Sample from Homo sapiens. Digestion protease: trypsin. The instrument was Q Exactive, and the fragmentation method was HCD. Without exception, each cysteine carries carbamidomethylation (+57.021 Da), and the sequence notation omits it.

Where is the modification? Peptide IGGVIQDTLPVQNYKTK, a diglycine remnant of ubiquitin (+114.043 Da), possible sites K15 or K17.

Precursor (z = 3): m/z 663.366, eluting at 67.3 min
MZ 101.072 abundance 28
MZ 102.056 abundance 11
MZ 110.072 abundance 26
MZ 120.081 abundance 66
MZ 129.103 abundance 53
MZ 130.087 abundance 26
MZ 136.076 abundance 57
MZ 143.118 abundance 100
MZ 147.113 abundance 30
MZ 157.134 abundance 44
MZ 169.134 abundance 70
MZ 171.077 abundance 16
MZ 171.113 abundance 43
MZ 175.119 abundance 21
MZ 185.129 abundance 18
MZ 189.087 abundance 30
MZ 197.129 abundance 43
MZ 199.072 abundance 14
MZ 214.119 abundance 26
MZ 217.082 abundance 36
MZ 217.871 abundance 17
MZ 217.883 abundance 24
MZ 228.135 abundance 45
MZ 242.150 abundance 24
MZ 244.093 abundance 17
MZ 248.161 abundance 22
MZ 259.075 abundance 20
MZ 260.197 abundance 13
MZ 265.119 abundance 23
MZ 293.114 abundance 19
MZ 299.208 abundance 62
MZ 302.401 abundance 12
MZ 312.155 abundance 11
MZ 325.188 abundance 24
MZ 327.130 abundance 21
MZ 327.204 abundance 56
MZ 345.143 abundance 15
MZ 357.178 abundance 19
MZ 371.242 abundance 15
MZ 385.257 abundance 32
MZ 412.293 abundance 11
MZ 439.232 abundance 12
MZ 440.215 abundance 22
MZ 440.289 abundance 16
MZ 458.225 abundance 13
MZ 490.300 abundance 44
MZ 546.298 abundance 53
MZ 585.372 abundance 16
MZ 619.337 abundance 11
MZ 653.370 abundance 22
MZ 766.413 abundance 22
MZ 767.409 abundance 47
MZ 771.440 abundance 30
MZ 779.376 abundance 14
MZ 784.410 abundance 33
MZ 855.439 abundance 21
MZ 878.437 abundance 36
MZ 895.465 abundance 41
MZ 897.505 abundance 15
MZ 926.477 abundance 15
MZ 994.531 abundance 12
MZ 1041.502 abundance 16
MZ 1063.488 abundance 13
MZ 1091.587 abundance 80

The site is K15, and the peptide is written IGGVIQDTLPVQNYK[+114.0429]TK. When tested against y1 at 147.113 and y2 at 248.161, the placement at K15 holds and the placement at K17 does not.

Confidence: 0.99
Explained peaks: Imm-Q at 101.072 | y1-H2O at 129.103 | y1-NH3 at 130.087 | Imm-Y at 136.076 | a2 at 143.118 | y1 at 147.113 | internal-PV-CO at 169.134 | b2 at 171.113 | internal-DT-CO at 189.087 | internal-PV at 197.129 | internal-DT-H2O at 199.072 | internal-GGV at 214.119 | internal-DT at 217.082 | b3 at 228.135 | internal-IQ at 242.150 | internal-QD at 244.093 | y2 at 248.161 | a4 at 299.208 | internal-PVQ at 325.188 | internal-QDT-H2O at 327.130 | b4 at 327.204 | internal-QDT at 345.143 | internal-IQD at 357.178 | a5 at 412.293 | y6-H2O^2+ at 439.232 | b5 at 440.289 | internal-IQDT at 458.225 | y3 at 490.300 | y8^2+ at 546.298 | y4 at 653.370 | b8-H2O at 766.413 | y5 at 767.409 | y6-NH3 at 878.437 | y6 at 895.465 | b9 at 897.505 | y7 at 994.531 | y8 at 1091.587